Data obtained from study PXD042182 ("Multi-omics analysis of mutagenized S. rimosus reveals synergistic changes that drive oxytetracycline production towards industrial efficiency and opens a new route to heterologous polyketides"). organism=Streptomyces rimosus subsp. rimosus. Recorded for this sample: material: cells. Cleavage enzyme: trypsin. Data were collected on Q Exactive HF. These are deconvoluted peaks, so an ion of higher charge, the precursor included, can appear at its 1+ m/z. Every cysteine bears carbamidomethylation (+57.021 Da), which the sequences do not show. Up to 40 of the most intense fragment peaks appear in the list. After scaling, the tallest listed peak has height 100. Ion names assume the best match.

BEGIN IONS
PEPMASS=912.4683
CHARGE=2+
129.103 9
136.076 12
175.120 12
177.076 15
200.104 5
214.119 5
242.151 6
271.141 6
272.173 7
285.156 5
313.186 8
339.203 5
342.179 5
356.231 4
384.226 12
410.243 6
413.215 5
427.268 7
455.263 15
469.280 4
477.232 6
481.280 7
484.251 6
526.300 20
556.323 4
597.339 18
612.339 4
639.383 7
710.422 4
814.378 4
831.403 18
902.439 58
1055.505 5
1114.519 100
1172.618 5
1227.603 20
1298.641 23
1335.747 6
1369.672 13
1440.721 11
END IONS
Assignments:
mz,ion
175.120,y1 +R
831.403,y7
902.439,y8 +A
1114.519,y10 +PD
1227.603,y11 +L
1298.641,y12 +A
1369.672,y13 +A
1440.721,y14 +A
242.151,b3 +GAL
313.186,b4 +A
384.226,b5 +A
455.263,b6 +A
526.300,b7 +A
597.339,b8 +A
710.422,b9 +L
814.378,y7-17
356.231,a5
427.268,a6
214.119,internal AAA
285.156,internal AAAA
Best hit: GALAAAAALPDAPPGFEER
Certainty: firm, 99%
Monoisotopic mass: 1822.9214 Da
Intensity explained: 74%
Cleavages seen: 10 of 18
Protein: DNA polymerase subunit beta (SRIMR7_07295, A0ABY3YV94)
Protein's organism: Streptomyces rimosus
Order taken from the database: G1-L3, P10-D11, P13-E18